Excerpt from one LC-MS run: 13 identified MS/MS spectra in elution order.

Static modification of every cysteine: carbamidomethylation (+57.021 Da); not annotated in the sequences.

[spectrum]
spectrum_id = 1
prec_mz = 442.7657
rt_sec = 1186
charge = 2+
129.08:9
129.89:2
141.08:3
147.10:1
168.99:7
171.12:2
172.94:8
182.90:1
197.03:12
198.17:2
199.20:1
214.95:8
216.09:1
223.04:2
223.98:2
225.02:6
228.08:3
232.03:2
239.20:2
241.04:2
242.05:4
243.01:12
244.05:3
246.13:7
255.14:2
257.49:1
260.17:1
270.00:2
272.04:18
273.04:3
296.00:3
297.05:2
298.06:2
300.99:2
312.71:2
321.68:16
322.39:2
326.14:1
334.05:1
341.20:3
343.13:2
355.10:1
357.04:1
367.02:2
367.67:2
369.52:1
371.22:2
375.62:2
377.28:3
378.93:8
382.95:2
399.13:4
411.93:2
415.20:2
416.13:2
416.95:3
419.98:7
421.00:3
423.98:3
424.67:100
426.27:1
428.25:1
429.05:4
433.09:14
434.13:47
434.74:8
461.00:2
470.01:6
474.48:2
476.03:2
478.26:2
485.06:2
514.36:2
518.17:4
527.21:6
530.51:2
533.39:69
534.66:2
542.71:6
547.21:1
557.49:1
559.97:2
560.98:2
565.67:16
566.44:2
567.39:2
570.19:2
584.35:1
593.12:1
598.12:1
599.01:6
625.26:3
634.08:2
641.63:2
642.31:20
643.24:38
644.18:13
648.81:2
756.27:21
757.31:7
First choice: QIEAAKPK [0.85]
Backbone bonds with an ion: 3 of 7; Residues whose order the peaks leave open: A4-K8
Peak identities:
  643.24 y6
  756.27 y7
  242.05 b2
  371.22 b3
  129.08 y1-H2O
  225.02 b2-NH3
  434.13 parent-H2O^2
  434.74 parent-NH3^2
  644.18 y6 M+1
  757.31 y7 M+1

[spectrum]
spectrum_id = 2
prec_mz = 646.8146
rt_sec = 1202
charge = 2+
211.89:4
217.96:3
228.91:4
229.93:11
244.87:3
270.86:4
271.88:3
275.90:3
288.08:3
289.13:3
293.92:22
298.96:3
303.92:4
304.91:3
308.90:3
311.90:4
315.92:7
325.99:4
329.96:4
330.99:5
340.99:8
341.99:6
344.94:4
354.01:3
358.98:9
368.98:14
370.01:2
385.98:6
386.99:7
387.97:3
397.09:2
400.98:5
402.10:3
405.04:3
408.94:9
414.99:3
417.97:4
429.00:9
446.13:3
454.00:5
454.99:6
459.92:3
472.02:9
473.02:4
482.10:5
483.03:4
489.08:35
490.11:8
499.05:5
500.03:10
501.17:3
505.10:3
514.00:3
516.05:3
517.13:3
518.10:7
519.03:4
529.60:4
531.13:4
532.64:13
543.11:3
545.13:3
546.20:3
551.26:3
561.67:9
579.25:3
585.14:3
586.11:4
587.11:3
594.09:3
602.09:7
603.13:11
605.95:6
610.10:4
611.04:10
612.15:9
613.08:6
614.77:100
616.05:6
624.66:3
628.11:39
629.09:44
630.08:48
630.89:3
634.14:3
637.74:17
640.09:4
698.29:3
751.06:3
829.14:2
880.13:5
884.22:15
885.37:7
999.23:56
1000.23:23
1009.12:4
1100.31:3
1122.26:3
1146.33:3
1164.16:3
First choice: AVLEERADDM[Oxidation]K [0.99]
Backbone bonds with an ion: 7 of 10; Residues whose order the peaks leave open: L3-E4, E5-R6, A7-D8
Peak identities:
  293.92 y2
  408.94 y3
  880.13 y7
  1122.26 y9
  561.67 y9^2
  611.04 y10^2
  698.29 b6
  884.22 b8
  999.23 b9
  500.03 b9^2
  1146.33 b10
  637.74 parent-H2O^2
  885.37 b8 M+1
  1000.23 b9 M+1

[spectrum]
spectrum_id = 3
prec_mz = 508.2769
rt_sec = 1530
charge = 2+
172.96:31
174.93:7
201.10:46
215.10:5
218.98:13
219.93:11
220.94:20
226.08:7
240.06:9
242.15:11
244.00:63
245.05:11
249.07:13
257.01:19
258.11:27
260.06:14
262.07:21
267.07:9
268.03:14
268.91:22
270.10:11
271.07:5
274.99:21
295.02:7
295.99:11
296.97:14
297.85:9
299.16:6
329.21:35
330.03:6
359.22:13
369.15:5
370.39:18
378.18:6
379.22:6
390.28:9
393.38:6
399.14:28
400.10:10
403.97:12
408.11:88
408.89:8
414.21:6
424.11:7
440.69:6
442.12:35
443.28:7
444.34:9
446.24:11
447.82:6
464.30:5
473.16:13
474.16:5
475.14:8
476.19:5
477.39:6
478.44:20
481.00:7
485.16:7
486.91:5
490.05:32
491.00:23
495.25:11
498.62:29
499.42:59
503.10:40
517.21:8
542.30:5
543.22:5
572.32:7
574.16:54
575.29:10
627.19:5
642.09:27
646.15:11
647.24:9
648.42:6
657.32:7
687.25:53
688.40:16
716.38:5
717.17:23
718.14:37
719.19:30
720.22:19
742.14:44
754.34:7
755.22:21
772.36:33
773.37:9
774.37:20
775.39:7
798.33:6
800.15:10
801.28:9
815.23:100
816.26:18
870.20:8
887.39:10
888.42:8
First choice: TVQIAGSDPK [0.99]
Backbone bonds with an ion: 7 of 9; Residues whose order the peaks leave open: T1-V2, P9-K10
Peak identities:
  244.00 y2
  359.22 y3
  446.24 y4
  503.10 y5
  574.16 y6
  687.25 y7
  815.23 y8
  408.11 y8^2
  201.10 b2
  329.21 b3
  442.12 b4
  657.32 b7
  772.36 b8
  226.08 y2-H2O
  798.33 y8-NH3
  424.11 b4-H2O
  495.25 b5-H2O
  754.34 b8-H2O
  755.22 b8-NH3
  172.96 a2
  414.21 a4
  499.42 parent-H2O^2
  443.28 b4 M+1
  575.29 y6 M+1
  688.40 y7 M+1
  773.37 b8 M+1
  816.26 y8 M+1

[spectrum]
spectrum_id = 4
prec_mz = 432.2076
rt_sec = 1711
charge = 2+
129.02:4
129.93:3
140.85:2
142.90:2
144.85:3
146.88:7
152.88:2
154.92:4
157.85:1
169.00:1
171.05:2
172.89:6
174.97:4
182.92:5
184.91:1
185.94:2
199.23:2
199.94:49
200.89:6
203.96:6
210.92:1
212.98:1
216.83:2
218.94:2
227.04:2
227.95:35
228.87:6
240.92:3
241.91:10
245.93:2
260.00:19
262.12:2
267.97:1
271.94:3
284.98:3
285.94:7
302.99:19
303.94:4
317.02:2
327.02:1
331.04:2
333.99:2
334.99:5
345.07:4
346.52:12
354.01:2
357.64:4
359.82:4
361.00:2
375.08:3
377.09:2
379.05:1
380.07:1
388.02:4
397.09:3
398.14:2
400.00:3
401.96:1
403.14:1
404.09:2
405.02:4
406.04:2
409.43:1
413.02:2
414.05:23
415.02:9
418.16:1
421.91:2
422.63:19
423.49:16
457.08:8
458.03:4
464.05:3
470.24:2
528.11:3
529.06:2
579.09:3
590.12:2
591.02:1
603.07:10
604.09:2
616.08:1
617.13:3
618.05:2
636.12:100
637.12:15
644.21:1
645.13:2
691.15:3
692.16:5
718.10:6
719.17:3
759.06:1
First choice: NIGDSMAR [0.99]
Backbone bonds with an ion: 6 of 7; Residues whose order the peaks leave open: N1-I2
Peak identities:
  174.97 y1
  245.93 y2
  377.09 y3
  464.05 y4
  579.09 y5
  636.12 y6
  227.95 b2
  284.98 b3
  400.00 b4
  199.94 a2
  637.12 y6 M+1

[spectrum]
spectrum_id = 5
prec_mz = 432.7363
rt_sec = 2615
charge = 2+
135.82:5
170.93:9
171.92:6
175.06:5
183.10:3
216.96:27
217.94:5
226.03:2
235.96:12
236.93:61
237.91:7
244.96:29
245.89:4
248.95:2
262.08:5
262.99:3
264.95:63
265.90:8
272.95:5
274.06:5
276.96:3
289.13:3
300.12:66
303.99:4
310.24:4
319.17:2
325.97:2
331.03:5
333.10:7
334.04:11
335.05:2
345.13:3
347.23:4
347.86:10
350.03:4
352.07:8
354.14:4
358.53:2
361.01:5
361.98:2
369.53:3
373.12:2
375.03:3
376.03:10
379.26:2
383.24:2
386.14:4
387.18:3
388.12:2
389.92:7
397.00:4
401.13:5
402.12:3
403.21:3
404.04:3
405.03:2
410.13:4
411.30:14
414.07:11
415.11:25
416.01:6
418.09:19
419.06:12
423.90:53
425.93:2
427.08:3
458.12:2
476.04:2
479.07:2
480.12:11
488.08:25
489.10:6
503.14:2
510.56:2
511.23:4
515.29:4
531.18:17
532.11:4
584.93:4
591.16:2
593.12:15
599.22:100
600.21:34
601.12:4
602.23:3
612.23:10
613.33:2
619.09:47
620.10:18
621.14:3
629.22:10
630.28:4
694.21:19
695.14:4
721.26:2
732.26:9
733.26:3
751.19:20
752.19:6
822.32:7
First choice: IGYINER [0.90]
Backbone bonds with an ion: 6 of 6; Residues whose order the peaks leave open: none
Peak identities:
  175.06 y1
  303.99 y2
  418.09 y3
  531.18 y4
  694.21 y5
  347.86 y5^2
  751.19 y6
  376.03 y6^2
  170.93 b2
  334.04 b3
  423.90 parent-H2O^2
  532.11 y4 M+1
  695.14 y5 M+1
  752.19 y6 M+1

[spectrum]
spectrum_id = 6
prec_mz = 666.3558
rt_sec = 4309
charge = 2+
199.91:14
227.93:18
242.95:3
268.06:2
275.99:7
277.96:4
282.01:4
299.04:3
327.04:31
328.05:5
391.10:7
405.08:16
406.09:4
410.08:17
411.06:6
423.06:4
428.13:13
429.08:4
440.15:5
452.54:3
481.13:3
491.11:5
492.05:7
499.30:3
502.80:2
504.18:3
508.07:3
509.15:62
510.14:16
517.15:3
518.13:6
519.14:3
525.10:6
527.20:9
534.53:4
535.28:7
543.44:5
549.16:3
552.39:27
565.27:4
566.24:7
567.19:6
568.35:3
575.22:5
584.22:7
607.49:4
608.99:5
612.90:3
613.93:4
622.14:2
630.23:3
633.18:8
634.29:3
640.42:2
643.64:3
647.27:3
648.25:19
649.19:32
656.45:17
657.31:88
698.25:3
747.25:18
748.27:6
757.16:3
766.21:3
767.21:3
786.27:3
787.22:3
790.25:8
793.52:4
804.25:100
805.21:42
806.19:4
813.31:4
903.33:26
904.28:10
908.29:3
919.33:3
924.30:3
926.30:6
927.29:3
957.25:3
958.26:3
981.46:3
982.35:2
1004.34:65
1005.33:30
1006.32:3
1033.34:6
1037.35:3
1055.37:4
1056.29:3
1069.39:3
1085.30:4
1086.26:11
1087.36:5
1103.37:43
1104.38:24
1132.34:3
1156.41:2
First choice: NIVTVGNDIETR picked at isotope +1 [0.90]; alternatively QAVNENTALLMK [0.05]
Backbone bonds with an ion: 10 of 11; Residues whose order the peaks leave open: N1-I2
Peak identities for the first candidate:
  275.99 y2
  405.08 y3
  518.13 y4
  633.18 y5
  747.25 y6
  804.25 y7
  903.33 y8
  1004.34 y9
  1103.37 y10
  552.39 y10^2
  227.93 b2
  327.04 b3
  428.13 b4
  527.20 b5
  584.22 b6
  698.25 b7
  813.31 b8
  926.30 b9
  1055.37 b10
  1156.41 b11
  786.27 y7-H2O
  787.22 y7-NH3
  410.08 b4-H2O
  509.15 b5-H2O
  566.24 b6-H2O
  908.29 b9-H2O
  1037.35 b10-H2O
  199.91 a2
  299.04 a3
  499.30 a5
  406.09 y3 M+1
  429.08 b4 M+1
  519.14 y4 M+1
  634.29 y5 M+1
  748.27 y6 M+1
  805.21 y7 M+1
  904.28 y8 M+1
  927.29 b9 M+1
  1005.33 y9 M+1
  1056.29 b10 M+1
  1104.38 y10 M+1

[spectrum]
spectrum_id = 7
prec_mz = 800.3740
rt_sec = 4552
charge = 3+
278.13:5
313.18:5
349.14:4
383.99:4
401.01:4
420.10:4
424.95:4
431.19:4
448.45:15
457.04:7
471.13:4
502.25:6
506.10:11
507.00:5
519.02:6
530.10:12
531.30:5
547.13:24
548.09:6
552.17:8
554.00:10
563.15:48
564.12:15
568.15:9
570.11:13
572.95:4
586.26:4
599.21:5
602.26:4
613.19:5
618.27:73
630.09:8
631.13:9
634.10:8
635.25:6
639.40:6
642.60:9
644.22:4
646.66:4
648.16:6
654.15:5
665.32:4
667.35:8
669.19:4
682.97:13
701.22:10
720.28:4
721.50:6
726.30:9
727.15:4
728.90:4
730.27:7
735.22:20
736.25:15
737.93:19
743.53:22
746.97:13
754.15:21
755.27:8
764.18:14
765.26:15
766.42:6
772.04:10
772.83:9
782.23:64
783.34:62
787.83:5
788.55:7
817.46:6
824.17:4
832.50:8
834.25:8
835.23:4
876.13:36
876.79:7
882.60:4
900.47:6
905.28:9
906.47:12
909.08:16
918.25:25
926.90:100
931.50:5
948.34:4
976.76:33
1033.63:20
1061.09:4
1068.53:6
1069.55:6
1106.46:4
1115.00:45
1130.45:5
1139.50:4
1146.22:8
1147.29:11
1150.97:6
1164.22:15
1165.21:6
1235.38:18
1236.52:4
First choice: VAYNVTWNSEPPESAPEHTDR [0.99]
Backbone bonds with an ion: 11 of 20; Residues whose order the peaks leave open: V1-A2, P12-A15, P16-R21
Peak identities:
  754.15 y6
  570.11 y10^2
  1235.38 y11
  618.27 y11^2
  682.97 y12^2
  726.30 y13^2
  876.13 y15^2
  926.90 y16^2
  976.76 y17^2
  1033.63 y18^2
  1115.00 y19^2
  547.13 b5
  648.16 b6
  834.25 b7
  948.34 b8
  530.10 b5-NH3
  735.22 b13-H2O^2
  631.13 b11^2 or b6-NH3
  531.30 b5-NH3 M+1
  548.09 b5 M+1
  755.27 y6 M+1
  835.23 b7 M+1
  1236.52 y11 M+1

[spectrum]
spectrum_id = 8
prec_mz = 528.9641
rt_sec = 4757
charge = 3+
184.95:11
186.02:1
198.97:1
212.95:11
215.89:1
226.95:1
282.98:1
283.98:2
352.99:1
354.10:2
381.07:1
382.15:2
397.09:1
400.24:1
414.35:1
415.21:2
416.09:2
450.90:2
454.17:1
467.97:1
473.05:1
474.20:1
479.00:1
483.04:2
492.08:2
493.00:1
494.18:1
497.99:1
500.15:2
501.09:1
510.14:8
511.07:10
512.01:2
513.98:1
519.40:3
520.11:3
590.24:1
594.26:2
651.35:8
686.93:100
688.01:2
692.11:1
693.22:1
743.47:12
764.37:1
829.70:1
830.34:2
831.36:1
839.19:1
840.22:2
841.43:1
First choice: VLANELDALNQTRK [0.90]
Backbone bonds with an ion: 4 of 13; Residues whose order the peaks leave open: E5-K14
Peak identities:
  594.26 y10^2
  651.35 y11^2
  686.93 y12^2
  743.47 y13^2
  212.95 b2
  283.98 b3
  510.14 b5-NH3
  184.95 a2

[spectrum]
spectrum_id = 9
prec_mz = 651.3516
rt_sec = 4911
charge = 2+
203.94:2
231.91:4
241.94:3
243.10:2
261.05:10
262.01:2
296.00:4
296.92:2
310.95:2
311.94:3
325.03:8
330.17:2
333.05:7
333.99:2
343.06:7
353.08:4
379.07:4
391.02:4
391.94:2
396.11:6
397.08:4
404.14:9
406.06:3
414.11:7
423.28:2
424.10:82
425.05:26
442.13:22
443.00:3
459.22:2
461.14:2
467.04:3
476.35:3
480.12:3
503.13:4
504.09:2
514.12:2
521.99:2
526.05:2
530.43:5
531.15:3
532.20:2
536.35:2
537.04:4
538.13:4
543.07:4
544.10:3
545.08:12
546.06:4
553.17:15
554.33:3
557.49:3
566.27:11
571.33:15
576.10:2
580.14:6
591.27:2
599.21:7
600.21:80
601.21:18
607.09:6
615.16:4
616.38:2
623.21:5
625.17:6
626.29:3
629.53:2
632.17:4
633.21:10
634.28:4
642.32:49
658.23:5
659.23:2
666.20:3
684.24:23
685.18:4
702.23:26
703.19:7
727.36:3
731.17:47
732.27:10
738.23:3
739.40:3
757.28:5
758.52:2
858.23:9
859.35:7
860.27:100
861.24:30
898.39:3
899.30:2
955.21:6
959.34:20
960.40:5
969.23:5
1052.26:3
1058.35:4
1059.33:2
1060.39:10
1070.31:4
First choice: GLATVEMPVATGR [0.99]
Backbone bonds with an ion: 9 of 12; Residues whose order the peaks leave open: G1-L2, T11-R13
Peak identities:
  333.05 y3
  404.14 y4
  503.13 y5
  600.21 y6
  731.17 y7
  860.27 y8
  959.34 y9
  1060.39 y10
  566.27 y11^2
  241.94 b3
  343.06 b4
  442.13 b5
  571.33 b6
  702.23 b7
  898.39 b9
  325.03 b4-H2O
  424.10 b5-H2O
  553.17 b6-H2O
  684.24 b7-H2O
  414.11 a5
  642.32 parent-H2O^2
  425.05 b5-H2O M+1
  443.00 b5 M+1
  554.33 b6-H2O M+1
  601.21 y6 M+1
  685.18 b7-H2O M+1
  703.19 b7 M+1
  732.27 y7 M+1
  861.24 y8 M+1
  960.40 y9 M+1

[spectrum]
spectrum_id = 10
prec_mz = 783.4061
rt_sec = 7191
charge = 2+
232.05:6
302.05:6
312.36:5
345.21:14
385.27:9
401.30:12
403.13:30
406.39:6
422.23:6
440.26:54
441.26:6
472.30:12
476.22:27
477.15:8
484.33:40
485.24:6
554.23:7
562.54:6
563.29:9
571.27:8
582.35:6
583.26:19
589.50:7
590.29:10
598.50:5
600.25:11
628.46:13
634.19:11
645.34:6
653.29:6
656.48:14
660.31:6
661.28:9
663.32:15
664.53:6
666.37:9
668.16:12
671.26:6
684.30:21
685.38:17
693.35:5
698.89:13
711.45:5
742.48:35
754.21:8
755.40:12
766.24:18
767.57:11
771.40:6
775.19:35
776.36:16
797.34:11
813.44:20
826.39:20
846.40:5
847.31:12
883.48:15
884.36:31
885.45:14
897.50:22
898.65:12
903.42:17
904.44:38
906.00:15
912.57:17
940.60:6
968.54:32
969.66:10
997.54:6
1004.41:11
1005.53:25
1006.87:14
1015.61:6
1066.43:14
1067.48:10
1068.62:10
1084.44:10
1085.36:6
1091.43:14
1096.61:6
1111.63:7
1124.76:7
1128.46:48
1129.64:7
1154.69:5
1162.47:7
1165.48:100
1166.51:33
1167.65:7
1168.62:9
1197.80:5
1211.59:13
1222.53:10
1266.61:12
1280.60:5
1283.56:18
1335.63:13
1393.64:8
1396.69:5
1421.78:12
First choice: AVLDYTGADALMIGR [0.90]
Backbone bonds with an ion: 9 of 14; Residues whose order the peaks leave open: A1-Y5, G14-R15
Peak identities:
  232.05 y2
  345.21 y3
  476.22 y4
  589.50 y5
  660.31 y6
  775.19 y7
  846.40 y8
  903.42 y9
  1004.41 y10
  663.32 b6
  571.27 y5-H2O
  645.34 b6-H2O
  477.15 y4 M+1
  776.36 y7 M+1

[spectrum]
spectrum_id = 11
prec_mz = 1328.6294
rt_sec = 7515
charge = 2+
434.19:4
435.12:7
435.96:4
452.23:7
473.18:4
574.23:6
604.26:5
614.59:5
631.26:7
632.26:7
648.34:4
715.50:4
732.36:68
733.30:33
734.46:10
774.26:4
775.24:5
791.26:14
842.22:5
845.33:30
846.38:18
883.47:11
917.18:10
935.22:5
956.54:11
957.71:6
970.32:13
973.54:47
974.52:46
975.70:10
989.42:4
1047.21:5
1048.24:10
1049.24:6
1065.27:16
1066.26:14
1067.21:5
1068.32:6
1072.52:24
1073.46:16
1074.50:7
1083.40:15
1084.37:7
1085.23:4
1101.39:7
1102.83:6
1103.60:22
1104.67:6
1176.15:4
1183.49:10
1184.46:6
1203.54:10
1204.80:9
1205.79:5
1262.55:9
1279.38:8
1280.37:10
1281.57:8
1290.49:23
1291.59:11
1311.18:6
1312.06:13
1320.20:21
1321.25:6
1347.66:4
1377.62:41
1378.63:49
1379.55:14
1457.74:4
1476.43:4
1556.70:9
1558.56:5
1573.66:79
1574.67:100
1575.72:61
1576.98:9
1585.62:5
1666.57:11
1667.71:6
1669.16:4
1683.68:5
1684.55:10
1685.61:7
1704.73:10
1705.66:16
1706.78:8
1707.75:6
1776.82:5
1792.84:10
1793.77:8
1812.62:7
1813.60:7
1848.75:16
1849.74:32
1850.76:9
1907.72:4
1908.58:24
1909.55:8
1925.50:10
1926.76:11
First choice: QYCPVCGSMPVSSMVQIGTTQGLR [0.99]
Backbone bonds with an ion: 15 of 23; Residues whose order the peaks leave open: Q1-Y2, P4-V5, G7-S8, P10-V11, G18-T19, Q21-R24
Peak identities:
  473.18 y4
  574.23 y5
  732.36 y7
  845.33 y8
  973.54 y9
  1072.52 y10
  1203.54 y11
  1290.49 y12
  1377.62 y13
  1573.66 y15
  1704.73 y16
  1848.75 y18
  1183.49 y22^2
  452.23 b3
  648.34 b5
  1083.40 b9
  1279.38 b11
  1683.68 b15
  956.54 y9-NH3
  434.19 b3-H2O
  435.12 b3-NH3
  631.26 b5-NH3
  791.26 b6-NH3
  935.22 b8-NH3
  1065.27 b9-H2O
  1262.55 b11-NH3
  1666.57 b15-NH3
  1907.72 b17-NH3
  1556.70 y15-NH3 or a14
  733.30 y7 M+1
  846.38 y8 M+1
  957.71 y9-NH3 M+1
  1073.46 y10 M+1
  1084.37 b9 M+1
  1291.59 y12 M+1
  1667.71 b15-NH3 M+1

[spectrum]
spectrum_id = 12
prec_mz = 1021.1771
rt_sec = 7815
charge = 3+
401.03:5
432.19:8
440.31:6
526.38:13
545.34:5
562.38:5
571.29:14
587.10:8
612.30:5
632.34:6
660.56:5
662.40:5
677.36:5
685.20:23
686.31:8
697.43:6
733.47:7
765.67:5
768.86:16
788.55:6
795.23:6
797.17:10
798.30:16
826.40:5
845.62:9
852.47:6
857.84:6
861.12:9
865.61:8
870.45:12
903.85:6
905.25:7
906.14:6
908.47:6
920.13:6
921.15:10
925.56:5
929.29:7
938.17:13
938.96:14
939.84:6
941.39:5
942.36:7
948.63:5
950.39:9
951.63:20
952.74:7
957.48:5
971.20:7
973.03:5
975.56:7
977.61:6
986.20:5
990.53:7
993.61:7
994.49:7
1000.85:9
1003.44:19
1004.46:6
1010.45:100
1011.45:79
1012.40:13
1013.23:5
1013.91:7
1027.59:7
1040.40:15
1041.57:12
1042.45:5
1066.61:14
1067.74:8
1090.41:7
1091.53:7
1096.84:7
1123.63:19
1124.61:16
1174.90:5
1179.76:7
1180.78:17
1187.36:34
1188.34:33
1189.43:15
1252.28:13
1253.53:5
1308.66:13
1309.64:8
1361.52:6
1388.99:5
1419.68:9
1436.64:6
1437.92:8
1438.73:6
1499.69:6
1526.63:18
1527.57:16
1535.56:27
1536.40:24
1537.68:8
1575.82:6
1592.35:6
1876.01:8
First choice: IHTSACTVAVM[Oxidation]PELPDAELPDINPADLR [0.90]
Backbone bonds with an ion: 11 of 27; Residues whose order the peaks leave open: I1-A9, P12-L14, P15-D16, P20-D21, P24-R28
Peak identities:
  571.29 y5
  685.20 y6
  798.30 y7
  1010.45 y9
  562.38 y10^2
  662.40 y12^2
  1535.56 y14
  768.86 y14^2
  938.17 y17^2
  941.39 b9
  1040.40 b10
  1187.36 b11
  1526.63 b14
  905.25 b17^2
  1123.63 y10 or b21-H2O^2
  686.31 y6 M+1
  1041.57 b10 M+1
  1527.57 b14 M+1
  1536.40 y14 M+1

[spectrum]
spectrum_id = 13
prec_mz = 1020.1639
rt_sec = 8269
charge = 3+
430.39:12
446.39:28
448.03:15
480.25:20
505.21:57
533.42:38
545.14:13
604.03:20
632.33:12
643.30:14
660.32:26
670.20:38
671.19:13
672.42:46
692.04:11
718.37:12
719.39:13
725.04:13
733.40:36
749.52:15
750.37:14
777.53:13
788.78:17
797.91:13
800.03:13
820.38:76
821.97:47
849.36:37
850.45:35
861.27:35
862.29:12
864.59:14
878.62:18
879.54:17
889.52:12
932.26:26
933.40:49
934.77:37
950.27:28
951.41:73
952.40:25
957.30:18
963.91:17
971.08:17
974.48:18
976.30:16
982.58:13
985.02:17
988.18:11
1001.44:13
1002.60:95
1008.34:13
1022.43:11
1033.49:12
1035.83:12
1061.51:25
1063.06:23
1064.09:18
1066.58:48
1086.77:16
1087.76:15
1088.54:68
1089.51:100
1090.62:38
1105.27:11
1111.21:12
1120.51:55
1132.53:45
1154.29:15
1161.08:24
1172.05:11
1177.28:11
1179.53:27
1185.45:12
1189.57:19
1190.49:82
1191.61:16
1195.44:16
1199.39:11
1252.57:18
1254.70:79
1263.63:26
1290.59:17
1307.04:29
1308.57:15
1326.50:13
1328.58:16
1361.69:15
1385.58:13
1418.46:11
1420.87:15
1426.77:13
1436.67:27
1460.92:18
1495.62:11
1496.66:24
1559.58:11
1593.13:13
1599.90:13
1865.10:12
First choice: NQDPTNPMENNELTSQLAQISTVSGIEK [0.90]
Backbone bonds with an ion: 11 of 27; Residues whose order the peaks leave open: N1-T5, P7-T14, S15-L17, G25-K28
Peak identities:
  533.42 y5
  632.33 y6
  733.40 y7
  820.38 y8
  933.40 y9
  1061.51 y10
  1132.53 y11
  1252.57 y23^2
  670.20 b6
  800.03 b14^2
  963.91 b17^2
  1120.51 b20^2
  1263.63 b23^2
  1307.04 b24^2
  1111.21 b20-H2O^2
  1254.70 b23-H2O^2
  671.19 b6 M+1

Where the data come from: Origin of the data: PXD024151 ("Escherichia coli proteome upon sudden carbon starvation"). This one is from Escherichia coli. The study compares the proteome of Escherichia coli in exponential growth in LB with cells that were suddenly shifted to carbon-free M9 salts for 4 hours. Each condition has two biological replicates, analysed label-free. Proteins were subjected to digestion with trypsin. The fragmentation method was CID, and the measurements were made on LTQ Orbitrap Elite. Fragments were measured at unit resolution, so match them within 0.5 m/z.